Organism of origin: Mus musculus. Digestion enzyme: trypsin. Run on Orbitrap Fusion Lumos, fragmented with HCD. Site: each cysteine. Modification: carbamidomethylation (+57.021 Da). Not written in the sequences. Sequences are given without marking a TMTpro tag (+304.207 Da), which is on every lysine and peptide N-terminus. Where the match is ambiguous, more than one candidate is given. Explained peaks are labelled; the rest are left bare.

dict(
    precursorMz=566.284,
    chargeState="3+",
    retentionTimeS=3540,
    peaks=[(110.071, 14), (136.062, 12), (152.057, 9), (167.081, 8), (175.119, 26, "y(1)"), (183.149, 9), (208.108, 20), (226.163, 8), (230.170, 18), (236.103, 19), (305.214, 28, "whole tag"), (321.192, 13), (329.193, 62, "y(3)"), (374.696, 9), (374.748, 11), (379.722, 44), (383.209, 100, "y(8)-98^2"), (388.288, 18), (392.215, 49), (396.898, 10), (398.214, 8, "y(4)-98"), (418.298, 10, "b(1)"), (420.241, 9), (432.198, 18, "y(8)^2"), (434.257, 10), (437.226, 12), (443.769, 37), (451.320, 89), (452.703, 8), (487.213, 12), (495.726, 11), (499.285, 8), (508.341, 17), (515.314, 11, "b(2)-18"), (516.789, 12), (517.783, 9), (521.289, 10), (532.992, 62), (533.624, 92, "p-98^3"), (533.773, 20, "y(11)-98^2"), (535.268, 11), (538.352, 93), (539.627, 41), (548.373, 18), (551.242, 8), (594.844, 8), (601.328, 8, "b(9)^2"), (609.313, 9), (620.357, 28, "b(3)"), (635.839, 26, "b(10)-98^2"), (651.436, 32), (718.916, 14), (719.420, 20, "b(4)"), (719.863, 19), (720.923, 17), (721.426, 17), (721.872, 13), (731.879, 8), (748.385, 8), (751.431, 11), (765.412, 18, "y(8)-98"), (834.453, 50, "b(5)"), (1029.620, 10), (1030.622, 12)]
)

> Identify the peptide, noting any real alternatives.
LDSVDGPGRS[+79.9663]PGR - very high

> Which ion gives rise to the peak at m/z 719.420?
m/z 719.420 is due to b(4), that is, the first 4 residues (LDSV), charge 1+.

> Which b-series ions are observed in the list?
b1, b3, b4, b5 and b9.

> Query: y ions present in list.
y1, y3 and y8.